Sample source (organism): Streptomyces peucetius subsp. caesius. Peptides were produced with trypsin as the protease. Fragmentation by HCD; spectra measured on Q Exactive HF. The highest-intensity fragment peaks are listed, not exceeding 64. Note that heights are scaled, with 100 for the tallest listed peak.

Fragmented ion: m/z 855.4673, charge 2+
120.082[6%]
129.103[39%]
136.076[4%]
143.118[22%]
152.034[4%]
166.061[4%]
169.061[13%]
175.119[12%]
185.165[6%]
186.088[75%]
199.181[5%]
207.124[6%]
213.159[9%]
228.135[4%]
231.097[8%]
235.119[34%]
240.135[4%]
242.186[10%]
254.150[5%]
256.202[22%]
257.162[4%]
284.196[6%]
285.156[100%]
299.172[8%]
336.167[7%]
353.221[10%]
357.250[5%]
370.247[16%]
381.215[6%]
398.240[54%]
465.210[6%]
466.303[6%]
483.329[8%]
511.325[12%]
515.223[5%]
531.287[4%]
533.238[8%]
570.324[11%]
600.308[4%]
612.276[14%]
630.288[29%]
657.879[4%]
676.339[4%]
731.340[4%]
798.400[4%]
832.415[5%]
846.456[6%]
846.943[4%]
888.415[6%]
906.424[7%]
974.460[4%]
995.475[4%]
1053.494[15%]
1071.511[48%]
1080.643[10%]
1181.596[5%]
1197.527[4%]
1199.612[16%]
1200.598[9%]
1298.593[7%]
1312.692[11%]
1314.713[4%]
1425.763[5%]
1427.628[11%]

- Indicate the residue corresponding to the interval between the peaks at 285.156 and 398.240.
  Observed 113.084, residue mass 113.084, matched to leucine or isoleucine (L/I).

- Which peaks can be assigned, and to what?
  533.24 is y4, 630.29 is y5, 731.34 is y6, 974.46 is y9, 1071.51 is y10, 1199.61 is y11, 600.31 is y11++, 1312.69 is y12, 1425.76 is y13, 186.09 is b2, 285.16 is b3, 398.24 is b4, 511.33 is b5, 1080.64 is b11, 657.88 is b13++, 515.22 is y4-H2O, 612.28 is y5-H2O, 1053.49 is y10-H2O, 1181.60 is y11-H2O, 169.06 is b2-NH3, 381.22 is b4-NH3, 257.16 is a3, 370.25 is a4, 483.33 is a5, 846.46 is p-H2O++, 185.17 is VI-CO internal, 207.12 is PH-CO internal, 213.16 is VI internal, 228.14 is QV internal, 231.10 is TE internal, 235.12 is PH internal, 242.19 is IK internal, 336.17 is TPH internal, 465.21 is PHTE internal, 120.08 is Imm-F

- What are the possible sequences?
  {"GQVIIKPGSVTPHTEF": "99%"}

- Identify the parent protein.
  Elongation factor Tu (tuf, A0ABY6ICY7), residues 293 to 308.

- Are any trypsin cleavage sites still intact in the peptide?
  None were missed.

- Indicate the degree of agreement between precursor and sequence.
  Since the calculated m/z is 855.4647, the error works out to +3.1 ppm.

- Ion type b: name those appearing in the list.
  b2, b3, b4, b5, b11 and b13.